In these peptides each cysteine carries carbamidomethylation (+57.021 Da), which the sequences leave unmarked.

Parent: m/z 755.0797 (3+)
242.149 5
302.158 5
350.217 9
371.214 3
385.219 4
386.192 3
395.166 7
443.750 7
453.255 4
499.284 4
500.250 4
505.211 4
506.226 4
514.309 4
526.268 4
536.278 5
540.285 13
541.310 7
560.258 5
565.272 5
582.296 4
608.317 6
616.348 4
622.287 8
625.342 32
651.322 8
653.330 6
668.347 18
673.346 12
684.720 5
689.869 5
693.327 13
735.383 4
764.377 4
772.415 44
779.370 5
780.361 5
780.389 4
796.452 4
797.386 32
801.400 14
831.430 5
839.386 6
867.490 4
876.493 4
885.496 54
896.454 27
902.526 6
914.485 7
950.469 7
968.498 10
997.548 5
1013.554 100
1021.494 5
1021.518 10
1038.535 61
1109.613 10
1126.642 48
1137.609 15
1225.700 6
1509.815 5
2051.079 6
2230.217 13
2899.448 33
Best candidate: VLHFQFLQLVAAVEQHQQK [high]
Mods: none; Explained intensity: 69%; Bond coverage: 12 of 18; Protein match: Cation channel sperm-associated protein 1 (Catsper1, Q91ZR5); Taxon: Mus musculus; Precursor neutral mass: 2262.217 Da; Residues whose order the peaks leave open: V1-L2, F4-Q5, H16-K19
Fragment annotation: 540.29 = y4, 668.35 = y5, 797.39 = y6, 896.45 = y7, 1038.54 = y9, 1137.61 = y10, 689.87 = y12 2+, 2051.08 = y17, 350.22 = b3, 625.34 = b5, 772.42 = b6, 885.50 = b7, 1013.55 = b8, 1126.64 = b9, 1225.70 = b10, 385.22 = y3-H2O, 651.32 = y5-NH3, 779.37 = y6-H2O, 780.36 = y6-NH3, 950.47 = y8-NH3, 1021.52 = y9-NH3, 608.32 = b5-NH3, 867.49 = b7-H2O, 1109.61 = b9-NH3, 242.15 = internal-LQ, 395.17 = internal-EQH, 560.26 = internal-HFQF

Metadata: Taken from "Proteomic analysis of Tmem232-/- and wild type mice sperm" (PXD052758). The sample analysed here came from Mus musculus. Conditions of this sample: material: sperm from caudal epididymis; time: 8 weeks old; multiplexed genotypes: Tmem232 knockout and wild type. Digestion protease: trypsin. Mass spectrometer: timsTOF Pro. The peak lists were processed by MaxQuant, which moves fragments of known charge to their 1+ m/z.